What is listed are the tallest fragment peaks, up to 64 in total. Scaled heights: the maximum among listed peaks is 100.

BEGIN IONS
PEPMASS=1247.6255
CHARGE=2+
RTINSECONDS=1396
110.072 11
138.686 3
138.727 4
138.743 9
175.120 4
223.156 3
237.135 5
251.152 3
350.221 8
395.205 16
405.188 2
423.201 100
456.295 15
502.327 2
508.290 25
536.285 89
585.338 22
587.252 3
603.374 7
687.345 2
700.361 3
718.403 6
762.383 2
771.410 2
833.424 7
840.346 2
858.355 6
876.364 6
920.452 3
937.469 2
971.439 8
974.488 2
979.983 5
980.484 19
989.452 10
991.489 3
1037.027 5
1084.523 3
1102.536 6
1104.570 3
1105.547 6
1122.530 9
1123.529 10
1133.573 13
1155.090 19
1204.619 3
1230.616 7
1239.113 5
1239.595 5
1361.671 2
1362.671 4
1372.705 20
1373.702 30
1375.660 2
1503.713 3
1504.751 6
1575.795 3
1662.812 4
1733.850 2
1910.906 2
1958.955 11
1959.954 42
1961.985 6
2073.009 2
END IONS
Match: ADVHIPEASAMPAAPAGHADEPAIR (confident)
Modified residues: none
Precursor error: +11.8 ppm
Matched intensity: 66%
Backbone bonds with an ion: 14 of 24
Source protein: Hydrogenase, CooX subunit, putative (DVU_2289, Q729R0)
Precursor neutral mass: 2493.236 Da
Stretches of unproven order: A1-H4, P6-E7, P12-A13, P15-H18, P22-I24
Assignments: 175.120 y1 | 456.295 y4 | 585.338 y5 | 700.361 y6 | 771.410 y7 | 1133.573 y11 | 1204.619 y12 | 1372.705 y14 | 1958.955 y20 | 979.983 y20++ | 423.201 b4 | 536.285 b5 | 762.383 b7 | 833.424 b8 | 920.452 b9 | 991.489 b10 | 1122.530 b11 | 1361.671 b14 | 405.188 b4-H2O | 395.205 a4 | 508.290 a5 | 1239.113 precursor-NH3++ | 223.156 int(HI-CO) | 237.135 int(VH) | 251.152 int(HI) | 350.221 int(VHI) | 587.252 int(PEASAM) | 110.072 imm(H) | 1123.529 b11 isotope | 1373.702 y14 isotope

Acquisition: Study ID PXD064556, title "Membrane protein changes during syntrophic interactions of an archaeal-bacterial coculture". Organisms in this study: Nitratidesulfovibrio vulgaris str. Hildenborough and Methanococcus maripaludis S2. Experimental condition: material: whole cells; medium: CCMA medium, anaerobic, 37 °C; time: stationary phase. The proteins had been digested by trypsin. Fragmentation: HCD; instrument: Orbitrap Exploris 480.